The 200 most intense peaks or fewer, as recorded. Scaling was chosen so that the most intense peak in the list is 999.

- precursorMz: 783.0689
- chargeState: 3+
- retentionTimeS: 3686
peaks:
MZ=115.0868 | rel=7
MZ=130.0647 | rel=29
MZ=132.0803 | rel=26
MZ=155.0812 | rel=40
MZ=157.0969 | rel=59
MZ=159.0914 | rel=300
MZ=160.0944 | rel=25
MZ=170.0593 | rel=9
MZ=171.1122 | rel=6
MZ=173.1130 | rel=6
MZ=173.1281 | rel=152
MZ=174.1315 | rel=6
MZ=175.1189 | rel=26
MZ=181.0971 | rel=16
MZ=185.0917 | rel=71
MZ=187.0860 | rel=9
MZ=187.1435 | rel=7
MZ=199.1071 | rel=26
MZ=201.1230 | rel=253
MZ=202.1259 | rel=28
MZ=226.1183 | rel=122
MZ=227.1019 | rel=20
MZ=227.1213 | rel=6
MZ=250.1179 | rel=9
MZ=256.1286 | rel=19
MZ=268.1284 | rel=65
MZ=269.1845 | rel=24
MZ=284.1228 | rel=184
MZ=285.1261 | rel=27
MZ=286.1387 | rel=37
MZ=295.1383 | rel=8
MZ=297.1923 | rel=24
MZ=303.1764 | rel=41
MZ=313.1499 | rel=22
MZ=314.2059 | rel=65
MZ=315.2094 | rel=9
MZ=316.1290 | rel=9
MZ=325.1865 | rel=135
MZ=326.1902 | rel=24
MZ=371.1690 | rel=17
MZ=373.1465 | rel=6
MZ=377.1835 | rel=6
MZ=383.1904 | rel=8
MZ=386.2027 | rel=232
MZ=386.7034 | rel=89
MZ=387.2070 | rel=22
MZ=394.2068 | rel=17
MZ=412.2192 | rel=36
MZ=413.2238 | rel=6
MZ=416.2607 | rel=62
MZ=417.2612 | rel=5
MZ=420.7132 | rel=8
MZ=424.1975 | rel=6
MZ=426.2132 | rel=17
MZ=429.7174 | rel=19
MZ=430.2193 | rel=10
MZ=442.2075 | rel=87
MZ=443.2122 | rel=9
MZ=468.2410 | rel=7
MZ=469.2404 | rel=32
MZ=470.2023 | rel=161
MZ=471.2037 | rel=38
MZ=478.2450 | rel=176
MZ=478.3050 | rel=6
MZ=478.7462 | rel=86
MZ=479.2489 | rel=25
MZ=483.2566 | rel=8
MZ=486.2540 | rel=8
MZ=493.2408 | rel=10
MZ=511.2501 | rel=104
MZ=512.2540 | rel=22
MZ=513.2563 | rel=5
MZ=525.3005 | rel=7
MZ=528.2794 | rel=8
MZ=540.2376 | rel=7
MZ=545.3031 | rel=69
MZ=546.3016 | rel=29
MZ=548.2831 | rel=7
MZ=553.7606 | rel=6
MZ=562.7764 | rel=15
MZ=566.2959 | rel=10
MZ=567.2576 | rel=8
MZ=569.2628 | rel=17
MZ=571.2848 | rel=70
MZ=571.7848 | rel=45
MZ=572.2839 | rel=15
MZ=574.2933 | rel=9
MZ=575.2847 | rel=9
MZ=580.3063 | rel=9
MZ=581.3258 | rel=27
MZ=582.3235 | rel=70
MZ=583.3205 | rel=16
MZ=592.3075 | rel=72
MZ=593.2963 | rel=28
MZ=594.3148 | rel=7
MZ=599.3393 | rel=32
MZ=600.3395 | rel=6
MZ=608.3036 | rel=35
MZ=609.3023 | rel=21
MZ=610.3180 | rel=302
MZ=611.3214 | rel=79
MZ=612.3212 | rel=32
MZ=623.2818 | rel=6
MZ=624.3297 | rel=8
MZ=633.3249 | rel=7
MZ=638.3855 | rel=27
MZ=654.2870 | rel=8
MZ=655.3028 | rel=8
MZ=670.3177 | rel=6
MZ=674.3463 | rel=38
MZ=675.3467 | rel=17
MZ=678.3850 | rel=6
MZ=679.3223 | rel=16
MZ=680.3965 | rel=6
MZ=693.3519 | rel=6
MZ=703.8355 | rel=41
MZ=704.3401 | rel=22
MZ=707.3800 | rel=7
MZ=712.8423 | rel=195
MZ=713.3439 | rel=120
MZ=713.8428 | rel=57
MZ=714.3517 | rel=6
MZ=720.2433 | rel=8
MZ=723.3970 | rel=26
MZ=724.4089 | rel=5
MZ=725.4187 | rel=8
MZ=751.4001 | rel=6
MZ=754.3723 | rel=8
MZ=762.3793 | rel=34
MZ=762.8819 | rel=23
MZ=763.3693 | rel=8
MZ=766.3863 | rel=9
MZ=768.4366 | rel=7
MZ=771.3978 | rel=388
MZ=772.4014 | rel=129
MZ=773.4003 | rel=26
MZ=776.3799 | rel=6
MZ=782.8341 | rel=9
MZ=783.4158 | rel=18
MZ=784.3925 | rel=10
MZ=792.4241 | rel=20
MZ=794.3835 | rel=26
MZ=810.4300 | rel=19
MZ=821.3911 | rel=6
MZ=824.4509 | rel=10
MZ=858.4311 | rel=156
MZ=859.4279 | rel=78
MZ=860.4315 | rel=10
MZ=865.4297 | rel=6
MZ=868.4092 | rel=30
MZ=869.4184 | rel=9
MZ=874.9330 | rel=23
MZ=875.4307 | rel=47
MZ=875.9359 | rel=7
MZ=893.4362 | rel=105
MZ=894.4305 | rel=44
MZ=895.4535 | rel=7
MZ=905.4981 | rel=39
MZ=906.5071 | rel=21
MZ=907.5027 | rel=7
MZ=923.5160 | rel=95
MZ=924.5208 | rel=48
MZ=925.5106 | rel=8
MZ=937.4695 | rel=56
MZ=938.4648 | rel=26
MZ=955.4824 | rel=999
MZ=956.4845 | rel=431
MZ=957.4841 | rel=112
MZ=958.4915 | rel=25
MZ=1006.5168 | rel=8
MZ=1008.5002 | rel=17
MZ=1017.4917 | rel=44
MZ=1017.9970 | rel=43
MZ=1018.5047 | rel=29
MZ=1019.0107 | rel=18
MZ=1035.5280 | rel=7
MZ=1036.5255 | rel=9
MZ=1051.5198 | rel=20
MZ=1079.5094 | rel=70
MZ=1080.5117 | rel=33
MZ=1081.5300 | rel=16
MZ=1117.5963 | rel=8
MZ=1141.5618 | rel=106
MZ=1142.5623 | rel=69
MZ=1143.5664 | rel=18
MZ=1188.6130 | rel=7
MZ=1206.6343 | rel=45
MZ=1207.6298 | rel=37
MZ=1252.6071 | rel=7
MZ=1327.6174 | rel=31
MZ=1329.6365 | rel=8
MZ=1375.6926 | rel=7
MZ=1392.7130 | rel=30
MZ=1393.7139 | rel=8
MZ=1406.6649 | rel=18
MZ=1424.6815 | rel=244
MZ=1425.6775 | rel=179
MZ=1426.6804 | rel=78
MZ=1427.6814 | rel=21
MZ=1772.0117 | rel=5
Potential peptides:
- SLIPTSPQVPGEWPSPEELGAR | almost certain
Molecular formula: C105H163N27O34; Theoretical neutral mass: 2346.1856 Da; Error: -0.3 ppm; Intensity explained: 85%; Bond coverage: 15 of 21; Order taken from the database: S1-L2, P4-S6, P7-Q8, G11-E12, G20-A21
Labelled peaks: 155.0812 (internal-PG), 157.0969 (internal-SP-CO), 159.0914 (imm W), 160.0944 (imm W isotope), 171.1122 (internal-LG), 173.1281 (a2), 174.1315 (a2 isotope), 175.1189 (y1), 181.0971 (internal-PT-H2O), 185.0917 (internal-SP), 199.1071 (internal-PT), 201.1230 (b2), 202.1259 (b2 isotope), 226.1183 (internal-PQ), 227.1019 (internal-PE), 227.1213 (internal-PQ isotope), 268.1284 (internal-PTS-H2O), 284.1228 (internal-PGE), 285.1261 (internal-PGE isotope), 286.1387 (internal-PTS), 295.1383 (internal-SPQ-H2O), 303.1764 (y3), 313.1499 (internal-SPQ), 314.2059 (b3), 315.2094 (b3 isotope), 316.1290 (internal-EW), 325.1865 (internal-PQV), 326.1902 (internal-PQV isotope), 371.1690 (internal-WPS), 383.1904 (internal-PTSP), 386.2027 (y7 2+), 386.7034 (y7 2+ isotope), 387.2070 (y7 2+ 2nd isotope), 412.2192 (internal-SPQV), 413.2238 (internal-SPQV isotope), 416.2607 (y4), 417.2612 (y4 isotope), 420.7132 (y8-H2O 2+), 429.7174 (y8 2+), 430.2193 (y8 2+ isotope), 469.2404 (y9-H2O 2+), 470.2023 (internal-PGEW), 471.2037 (internal-PGEW isotope), 478.2450 (y9 2+), 478.7462 (y9 2+ isotope), 479.2489 (y9 2+ 2nd isotope), 511.2501 (internal-PTSPQ), 512.2540 (internal-PTSPQ isotope), 513.2563 (internal-PTSPQ 2nd isotope), 528.2794 (y5-NH3), 545.3031 (y5), 546.3016 (y5 isotope), 562.7764 (y10-NH3 2+), 567.2576 (internal-PGEWP), 571.2848 (y10 2+), 571.7848 (y10 2+ isotope), 572.2839 (y10 2+ 2nd isotope), 581.3258 (b6-H2O), 599.3393 (b6), 600.3395 (b6 isotope), 608.3036 (internal-PQVPGE), 609.3023 (internal-PQVPGE isotope), 610.3180 (internal-PTSPQV), 611.3214 (internal-PTSPQV isotope), 612.3212 (internal-PTSPQV 2nd isotope), 654.2870 (internal-PGEWPS), 674.3463 (y6), 675.3467 (y6 isotope), 678.3850 (b7-H2O), 703.8355 (y13-H2O 2+), 704.3401 (y13-H2O 2+ isotope), 712.8423 (y13 2+), 713.3439 (y13 2+ isotope), 713.8428 (y13 2+ 2nd isotope), 754.3723 (y7-NH3), 762.3793 (y14 2+), 762.8819 (y14 2+ isotope), 771.3978 (y7), 772.4014 (y7 isotope), 773.4003 (y7 2nd isotope), 824.4509 (b8), 858.4311 (y8), 859.4279 (y8 isotope), 860.4315 (y8 2nd isotope), 874.9330 (y16 2+), 875.4307 (y16 2+ isotope), 875.9359 (y16 2+ 2nd isotope), 923.5160 (b9), 924.5208 (b9 isotope), 937.4695 (y9-H2O), 938.4648 (y9-H2O isotope), 955.4824 (y9), 956.4845 (y9 isotope), 957.4841 (y9 2nd isotope), 958.4915 (y9 3rd isotope), 1008.5002 (y19-H2O 2+), 1017.4917 (y19 2+), 1017.9970 (y19 2+ isotope), 1018.5047 (y19 2+ 2nd isotope), 1019.0107 (y19 2+ 3rd isotope), 1141.5618 (y10), 1142.5623 (y10 isotope), 1143.5664 (y10 2nd isotope), 1188.6130 (b12-H2O), 1206.6343 (b12), 1207.6298 (b12 isotope), 1327.6174 (y12), 1375.6926 (b13-NH3), 1392.7130 (b13), 1393.7139 (b13 isotope), 1406.6649 (y13-H2O), 1424.6815 (y13), 1425.6775 (y13 isotope), 1426.6804 (y13 2nd isotope), 1427.6814 (y13 3rd isotope)

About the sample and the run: The sample derives from Homo sapiens. Precursors were fragmented using HCD.